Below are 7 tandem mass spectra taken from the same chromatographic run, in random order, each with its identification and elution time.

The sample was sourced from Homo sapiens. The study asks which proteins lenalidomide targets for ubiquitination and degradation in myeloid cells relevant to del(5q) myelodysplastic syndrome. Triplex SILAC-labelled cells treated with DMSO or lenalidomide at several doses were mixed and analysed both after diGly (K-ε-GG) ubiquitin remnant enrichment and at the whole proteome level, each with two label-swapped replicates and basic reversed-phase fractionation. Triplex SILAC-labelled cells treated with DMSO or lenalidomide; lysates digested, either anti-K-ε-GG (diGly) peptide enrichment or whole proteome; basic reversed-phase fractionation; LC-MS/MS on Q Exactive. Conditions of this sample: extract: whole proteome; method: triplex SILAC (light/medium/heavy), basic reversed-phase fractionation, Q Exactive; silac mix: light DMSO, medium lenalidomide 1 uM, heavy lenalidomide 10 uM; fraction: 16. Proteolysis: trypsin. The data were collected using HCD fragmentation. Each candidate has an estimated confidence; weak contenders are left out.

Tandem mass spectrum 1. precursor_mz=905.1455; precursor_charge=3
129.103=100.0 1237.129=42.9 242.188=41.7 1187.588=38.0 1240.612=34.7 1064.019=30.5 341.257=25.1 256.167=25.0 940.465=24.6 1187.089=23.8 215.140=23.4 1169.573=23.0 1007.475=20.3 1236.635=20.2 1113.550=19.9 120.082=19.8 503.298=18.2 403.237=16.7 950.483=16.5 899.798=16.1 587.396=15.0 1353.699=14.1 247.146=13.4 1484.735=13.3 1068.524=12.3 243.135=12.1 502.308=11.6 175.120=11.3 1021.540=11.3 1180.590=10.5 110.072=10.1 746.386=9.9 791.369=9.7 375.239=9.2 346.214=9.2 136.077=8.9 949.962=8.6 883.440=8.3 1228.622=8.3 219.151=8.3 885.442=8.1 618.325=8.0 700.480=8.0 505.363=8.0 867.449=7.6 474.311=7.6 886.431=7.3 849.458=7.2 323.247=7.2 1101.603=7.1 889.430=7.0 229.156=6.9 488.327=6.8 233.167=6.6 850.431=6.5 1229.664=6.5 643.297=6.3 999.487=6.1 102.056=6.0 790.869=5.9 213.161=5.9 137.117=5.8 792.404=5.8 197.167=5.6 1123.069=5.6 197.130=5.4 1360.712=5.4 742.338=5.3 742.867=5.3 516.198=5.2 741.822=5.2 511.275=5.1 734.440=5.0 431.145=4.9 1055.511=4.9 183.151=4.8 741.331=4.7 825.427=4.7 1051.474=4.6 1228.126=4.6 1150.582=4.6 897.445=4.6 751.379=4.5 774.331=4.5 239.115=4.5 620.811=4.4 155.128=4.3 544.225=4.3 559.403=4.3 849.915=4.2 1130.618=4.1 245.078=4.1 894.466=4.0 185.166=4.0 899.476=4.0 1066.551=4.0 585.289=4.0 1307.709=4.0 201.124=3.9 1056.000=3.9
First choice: IKVFVLDEADVMIATQGHQDQSIR - 0.99
Peak labels:
- imm. E, 102.056
- imm. H, 110.072
- imm. F, 120.082
- y1, 175.120
- internal-VL-CO, 185.166
- internal-SI, 201.124
- internal-VL, 213.161
- internal-VF-CO, 219.151
- b2, 242.188
- internal-DE, 245.078
- internal-VF, 247.146
- b3-H2O, 323.247
- b3, 341.257
- internal-VFV, 346.214
- y3, 375.239
- internal-DEAD, 431.145
- internal-KVFV, 474.311
- b4, 488.327
- y4, 503.298
- a5, 559.403
- y10++, 585.289
- b5, 587.396
- y5, 618.325
- y11++, 620.811
- b6, 700.480
- y13++, 742.867
- y6, 746.386
- y14++, 792.404
- y15++, 849.915
- y23+++, 867.449
- y7, 883.440
- y16++, 885.442
- precursor-NH3+++, 899.476
- y8, 940.465
- y17++, 949.962
- y18++, 1007.475
- y19-NH3++, 1055.511
- y19++, 1064.019
- y9, 1068.524
- y20++, 1113.550
- b10, 1130.618
- y10, 1169.573
- y21++, 1187.089
- y21++ isotope, 1187.588
- y22++, 1236.635
- y22++ isotope, 1237.129
- y11, 1240.612
- y12, 1353.699
- y13, 1484.735
Eluted at 76.1 min

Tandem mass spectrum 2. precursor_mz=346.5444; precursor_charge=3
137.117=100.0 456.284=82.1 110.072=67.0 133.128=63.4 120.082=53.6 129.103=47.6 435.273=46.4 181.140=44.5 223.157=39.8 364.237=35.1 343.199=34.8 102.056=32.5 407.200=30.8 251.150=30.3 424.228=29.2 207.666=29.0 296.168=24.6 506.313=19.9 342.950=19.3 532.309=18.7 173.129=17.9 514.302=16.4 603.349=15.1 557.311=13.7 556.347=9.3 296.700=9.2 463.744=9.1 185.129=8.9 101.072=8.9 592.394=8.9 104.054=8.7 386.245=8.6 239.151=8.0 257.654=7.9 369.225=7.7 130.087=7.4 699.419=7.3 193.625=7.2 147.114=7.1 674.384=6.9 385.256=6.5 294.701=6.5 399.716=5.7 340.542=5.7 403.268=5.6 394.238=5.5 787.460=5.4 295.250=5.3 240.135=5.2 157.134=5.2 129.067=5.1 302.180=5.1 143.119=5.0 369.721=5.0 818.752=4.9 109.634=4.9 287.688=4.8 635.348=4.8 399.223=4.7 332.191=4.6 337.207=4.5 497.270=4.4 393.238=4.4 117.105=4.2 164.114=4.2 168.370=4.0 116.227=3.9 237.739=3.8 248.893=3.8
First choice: HILAAEQKK - 0.99
Peak labels:
- imm. Q, 101.072
- imm. E, 102.056
- imm. H, 110.072
- y1-H2O, 129.103
- y1-NH3, 130.087
- y1, 147.114
- y3-NH3++, 193.625
- a2, 223.157
- b2, 251.150
- y4-H2O++, 257.654
- y5++, 302.180
- precursor-H2O+++, 340.542
- b3, 364.237
- y3-H2O, 385.256
- y3-NH3, 386.245
- y7++, 394.238
- y3, 403.268
- b4, 435.273
- b5, 506.313
- y4-H2O, 514.302
- y4, 532.309
- y5, 603.349
- b6, 635.348
- y6, 674.384
- y7, 787.460
Eluted at 13.4 min

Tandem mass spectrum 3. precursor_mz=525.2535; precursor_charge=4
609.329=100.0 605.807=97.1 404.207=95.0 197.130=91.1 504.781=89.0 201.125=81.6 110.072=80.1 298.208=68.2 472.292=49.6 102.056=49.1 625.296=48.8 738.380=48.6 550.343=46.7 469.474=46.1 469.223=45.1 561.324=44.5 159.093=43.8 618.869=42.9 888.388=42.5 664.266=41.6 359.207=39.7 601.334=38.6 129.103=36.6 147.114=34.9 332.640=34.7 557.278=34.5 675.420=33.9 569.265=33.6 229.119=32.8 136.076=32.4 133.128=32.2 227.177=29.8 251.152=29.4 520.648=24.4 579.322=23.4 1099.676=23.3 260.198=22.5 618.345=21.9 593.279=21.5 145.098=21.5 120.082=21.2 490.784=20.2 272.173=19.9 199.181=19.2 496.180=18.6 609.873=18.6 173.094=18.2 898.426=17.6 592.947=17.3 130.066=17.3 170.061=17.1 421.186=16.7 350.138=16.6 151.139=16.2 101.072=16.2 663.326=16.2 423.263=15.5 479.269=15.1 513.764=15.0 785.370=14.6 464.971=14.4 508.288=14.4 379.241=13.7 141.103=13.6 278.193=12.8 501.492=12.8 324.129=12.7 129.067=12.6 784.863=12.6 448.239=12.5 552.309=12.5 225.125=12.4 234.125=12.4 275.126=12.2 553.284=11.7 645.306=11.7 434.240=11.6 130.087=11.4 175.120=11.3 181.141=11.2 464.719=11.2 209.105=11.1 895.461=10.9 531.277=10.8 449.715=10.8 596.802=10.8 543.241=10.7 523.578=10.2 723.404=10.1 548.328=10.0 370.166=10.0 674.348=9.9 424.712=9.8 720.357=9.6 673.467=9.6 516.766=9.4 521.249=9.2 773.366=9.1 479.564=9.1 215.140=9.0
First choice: [-17.0265]-QLPAHDQDPSKC[+57.0215]HELSPR - 0.99
Peak labels:
- imm. Q, 101.072
- imm. E, 102.056
- imm. H, 110.072
- y1, 175.120
- a2, 197.130
- b2, 225.125
- y2, 272.173
- y3, 359.207
- y10+++, 404.207
- internal-PAHD, 421.186
- y7++, 449.715
- y16++++, 469.223
- y16++++ isotope, 469.474
- y4, 472.292
- internal-HDQD, 496.180
- y8++, 513.764
- y13+++, 523.578
- y9++, 557.278
- y14+++, 569.265
- y15+++, 592.947
- y15+++ isotope, 593.279
- y10-H2O++, 596.802
- y5, 601.334
- y10++, 605.807
- y16+++, 625.296
- b6, 645.306
- y11++, 663.326
- b7, 773.366
- y13++, 784.863
- y13++ isotope, 785.370
- b8, 888.388
- y7, 898.426
Eluted at 32.9 min

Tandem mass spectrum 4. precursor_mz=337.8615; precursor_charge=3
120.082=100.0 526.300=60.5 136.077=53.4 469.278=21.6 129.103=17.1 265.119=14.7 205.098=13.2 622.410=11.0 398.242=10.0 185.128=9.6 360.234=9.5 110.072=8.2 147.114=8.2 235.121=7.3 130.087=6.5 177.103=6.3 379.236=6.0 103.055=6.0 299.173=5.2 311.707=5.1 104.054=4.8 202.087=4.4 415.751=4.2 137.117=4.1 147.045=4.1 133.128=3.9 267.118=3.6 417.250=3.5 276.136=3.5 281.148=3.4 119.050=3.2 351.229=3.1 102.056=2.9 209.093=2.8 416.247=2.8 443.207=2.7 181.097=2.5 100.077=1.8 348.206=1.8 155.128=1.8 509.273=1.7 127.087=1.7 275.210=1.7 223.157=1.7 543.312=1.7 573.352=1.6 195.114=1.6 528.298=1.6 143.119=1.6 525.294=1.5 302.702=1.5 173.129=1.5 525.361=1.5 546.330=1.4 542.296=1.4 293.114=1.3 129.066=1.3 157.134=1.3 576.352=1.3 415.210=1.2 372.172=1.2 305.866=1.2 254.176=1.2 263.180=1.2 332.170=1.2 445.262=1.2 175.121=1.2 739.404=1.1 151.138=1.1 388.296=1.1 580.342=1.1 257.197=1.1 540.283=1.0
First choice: YEPPHIKK - 0.99
Peak labels:
- imm. E, 102.056
- imm. H, 110.072
- y1-H2O, 129.103
- y1-NH3, 130.087
- imm. Y, 136.077
- y1, 147.114
- y2-H2O, 257.197
- y4++, 263.180
- a2, 265.119
- y2, 275.210
- b2, 293.114
- y5++, 311.707
- internal-PHI, 348.206
- y6++, 360.234
- y3, 388.296
- y7-H2O++, 415.751
- y7-NH3++, 416.247
- internal-PPHI, 445.262
- internal-PPHIK, 573.352
- y5, 622.410
Eluted at 17.5 min

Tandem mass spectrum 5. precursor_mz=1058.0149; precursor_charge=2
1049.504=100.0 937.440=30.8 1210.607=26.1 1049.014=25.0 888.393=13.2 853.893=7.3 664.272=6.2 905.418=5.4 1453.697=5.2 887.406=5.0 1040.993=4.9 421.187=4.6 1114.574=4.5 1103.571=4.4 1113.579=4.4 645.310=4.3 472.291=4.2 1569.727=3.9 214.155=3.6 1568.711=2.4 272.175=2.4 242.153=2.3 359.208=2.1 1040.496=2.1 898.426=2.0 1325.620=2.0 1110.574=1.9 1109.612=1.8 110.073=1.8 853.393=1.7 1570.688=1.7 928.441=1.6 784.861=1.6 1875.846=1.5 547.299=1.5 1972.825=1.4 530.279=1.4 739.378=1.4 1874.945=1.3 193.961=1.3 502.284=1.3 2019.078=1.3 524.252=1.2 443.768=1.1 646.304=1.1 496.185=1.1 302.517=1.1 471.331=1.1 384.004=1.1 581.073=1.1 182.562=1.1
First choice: QLPAHDQDPSKC[+57.0215]HELSPR - 0.99
Peak labels:
- imm. H, 110.073
- a2, 214.155
- b2, 242.153
- y2, 272.175
- y3, 359.208
- internal-PAHD, 421.187
- y4, 472.291
- internal-HDQD, 496.185
- b5-NH3, 530.279
- b5, 547.299
- b6-NH3, 645.310
- internal-PAHDQD, 664.272
- y13++, 784.861
- y14++, 853.393
- b8-H2O, 887.406
- b8-NH3, 888.393
- y7, 898.426
- b8, 905.418
- y16-H2O++, 928.441
- y16++, 937.440
- precursor-H2O++, 1049.014
- precursor-NH3++, 1049.504
- y10, 1210.607
- y11, 1325.620
- y12, 1453.697
- y13, 1568.711
- y13 isotope, 1569.727
Eluted at 23.0 min

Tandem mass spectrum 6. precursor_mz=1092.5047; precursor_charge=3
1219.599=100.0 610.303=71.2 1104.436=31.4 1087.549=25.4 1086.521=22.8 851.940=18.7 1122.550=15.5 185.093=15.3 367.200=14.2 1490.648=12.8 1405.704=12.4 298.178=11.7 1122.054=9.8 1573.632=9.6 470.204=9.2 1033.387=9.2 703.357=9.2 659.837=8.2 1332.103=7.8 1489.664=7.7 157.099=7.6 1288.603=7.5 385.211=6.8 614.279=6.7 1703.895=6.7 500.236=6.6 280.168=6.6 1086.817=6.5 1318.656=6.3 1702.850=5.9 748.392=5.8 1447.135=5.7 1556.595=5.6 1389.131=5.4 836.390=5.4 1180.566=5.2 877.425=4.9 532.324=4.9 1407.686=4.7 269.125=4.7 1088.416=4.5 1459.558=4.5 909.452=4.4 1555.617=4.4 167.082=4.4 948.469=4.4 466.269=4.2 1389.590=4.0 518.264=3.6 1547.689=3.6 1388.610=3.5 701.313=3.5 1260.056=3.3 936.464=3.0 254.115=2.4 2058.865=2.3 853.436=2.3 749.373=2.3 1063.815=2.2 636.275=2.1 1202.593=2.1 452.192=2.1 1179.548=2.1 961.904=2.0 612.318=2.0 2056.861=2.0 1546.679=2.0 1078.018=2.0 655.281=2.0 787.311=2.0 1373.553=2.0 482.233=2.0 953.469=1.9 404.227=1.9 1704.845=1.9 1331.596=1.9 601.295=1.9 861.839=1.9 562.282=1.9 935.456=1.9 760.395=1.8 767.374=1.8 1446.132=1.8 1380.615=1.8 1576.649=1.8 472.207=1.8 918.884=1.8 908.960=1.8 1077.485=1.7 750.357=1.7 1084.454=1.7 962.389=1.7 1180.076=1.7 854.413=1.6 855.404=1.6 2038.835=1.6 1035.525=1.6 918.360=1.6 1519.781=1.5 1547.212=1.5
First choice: SPISDNSGC[+57.0215]DAPGNSNPSLSVPSSAESEKQTR - 0.98
Peak labels:
- a2, 157.099
- b2-H2O, 167.082
- b2, 185.093
- internal-PGN, 269.125
- b3-H2O, 280.168
- b3, 298.178
- b4-H2O, 367.200
- b4, 385.211
- y3, 404.227
- internal-PGNSN, 470.204
- internal-PSSAE, 472.207
- b5-H2O, 482.233
- b5, 500.236
- y9++, 518.264
- y4, 532.324
- y11-H2O++, 601.295
- y11++, 610.303
- b6, 614.279
- y12++, 659.837
- b7, 701.313
- y13++, 703.357
- y6, 748.392
- y16++, 851.940
- y7, 877.425
- y17++, 908.960
- b9, 918.360
- y8, 948.469
- b10, 1033.387
- y9, 1035.525
- y21-NH3++, 1078.018
- y21++, 1086.521
- precursor-NH3+++, 1086.817
- b11, 1104.436
- y22++, 1122.054
- y10, 1122.550
- y23++, 1179.548
- y11, 1219.599
- y12, 1318.656
- y26++, 1331.596
- y27++, 1388.610
- y13, 1405.704
- y28++, 1446.132
- b15, 1459.558
- y29++, 1489.664
- b16-H2O, 1555.617
- b16-NH3, 1556.595
- b16, 1573.632
- y16, 1702.850
- b21, 2056.861
Eluted at 42.4 min

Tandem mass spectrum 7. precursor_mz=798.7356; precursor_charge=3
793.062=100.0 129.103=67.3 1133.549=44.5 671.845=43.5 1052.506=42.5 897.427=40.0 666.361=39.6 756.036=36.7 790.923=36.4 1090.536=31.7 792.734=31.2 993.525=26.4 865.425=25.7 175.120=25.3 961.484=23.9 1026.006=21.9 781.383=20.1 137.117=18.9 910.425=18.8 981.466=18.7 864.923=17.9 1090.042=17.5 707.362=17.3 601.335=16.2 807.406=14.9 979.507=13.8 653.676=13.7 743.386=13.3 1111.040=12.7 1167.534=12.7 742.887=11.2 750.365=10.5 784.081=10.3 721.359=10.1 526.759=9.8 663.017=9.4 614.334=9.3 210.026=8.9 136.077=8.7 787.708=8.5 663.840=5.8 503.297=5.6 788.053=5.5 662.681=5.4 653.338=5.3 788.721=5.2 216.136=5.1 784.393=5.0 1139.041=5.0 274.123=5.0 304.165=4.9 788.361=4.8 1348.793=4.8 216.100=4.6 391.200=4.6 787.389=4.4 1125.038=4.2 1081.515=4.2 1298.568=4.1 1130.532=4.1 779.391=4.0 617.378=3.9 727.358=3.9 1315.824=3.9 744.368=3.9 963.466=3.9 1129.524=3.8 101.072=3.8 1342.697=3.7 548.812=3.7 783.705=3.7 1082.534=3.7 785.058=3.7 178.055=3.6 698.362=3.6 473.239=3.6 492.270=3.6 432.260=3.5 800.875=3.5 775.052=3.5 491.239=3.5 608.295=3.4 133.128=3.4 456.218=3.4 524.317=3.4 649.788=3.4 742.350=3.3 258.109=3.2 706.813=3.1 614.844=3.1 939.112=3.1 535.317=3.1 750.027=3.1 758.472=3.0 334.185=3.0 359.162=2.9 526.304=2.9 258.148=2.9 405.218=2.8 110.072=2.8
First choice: KSQEKPREIMDAAEDYAKER - 0.99
Peak labels:
- imm. Q, 101.072
- imm. Y, 136.077
- y1, 175.120
- internal-SQ, 216.100
- b2, 216.136
- internal-QE, 258.109
- internal-EK, 258.148
- y2, 304.165
- y6++, 391.200
- y3, 432.260
- b4-NH3, 456.218
- b4, 473.239
- y8++, 491.239
- b8++, 492.270
- y4, 503.297
- y9++, 526.759
- b9++, 548.812
- b5, 601.335
- b10++, 614.334
- y11++, 649.788
- y5, 666.361
- b11++, 671.845
- b12-H2O++, 698.362
- b12++, 707.362
- b13++, 742.887
- b13++ isotope, 743.386
- y19+++, 756.036
- y6, 781.383
- precursor-H2O+++, 792.734
- precursor-NH3+++, 793.062
- b14++, 807.406
- b15++, 864.923
- b15++ isotope, 865.425
- y15++, 897.427
- y7, 910.425
- y16++, 961.484
- y8-H2O, 963.466
- y8, 981.466
- y17++, 1026.006
- y9, 1052.506
- y18-NH3++, 1081.515
- y18++, 1090.042
- y18++ isotope, 1090.536
- y19-NH3++, 1125.038
- y19++, 1133.549
- y10, 1167.534
- y11, 1298.568
- b11, 1342.697
Eluted at 40.9 min